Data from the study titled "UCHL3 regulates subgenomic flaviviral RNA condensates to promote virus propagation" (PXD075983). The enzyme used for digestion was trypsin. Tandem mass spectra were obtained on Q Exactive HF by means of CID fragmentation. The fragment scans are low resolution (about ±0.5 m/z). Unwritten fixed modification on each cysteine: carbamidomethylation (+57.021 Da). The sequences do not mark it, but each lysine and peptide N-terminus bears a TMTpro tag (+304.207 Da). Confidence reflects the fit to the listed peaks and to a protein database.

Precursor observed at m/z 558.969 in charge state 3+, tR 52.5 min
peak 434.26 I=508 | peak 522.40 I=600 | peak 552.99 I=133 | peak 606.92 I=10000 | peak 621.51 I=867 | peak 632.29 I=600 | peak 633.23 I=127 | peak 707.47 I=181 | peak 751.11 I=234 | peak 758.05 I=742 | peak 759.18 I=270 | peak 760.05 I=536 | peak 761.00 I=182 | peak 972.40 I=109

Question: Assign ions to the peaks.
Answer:
- b1, 434.26
- b6++, 522.40
- y10++, 621.51
- y5, 632.29
- y5 isotope, 633.23
- b10++, 751.11
- y8, 972.40

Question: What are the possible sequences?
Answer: EIRPQDCPISR
How sure: 0.99
Close rivals: -

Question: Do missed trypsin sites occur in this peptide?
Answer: No missed sites.

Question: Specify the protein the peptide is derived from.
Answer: tRNA (cytidine(32)/guanosine(34)-2'-O)-methyltransferase (FTSJ1, Q9UET6), residues 289 to 299.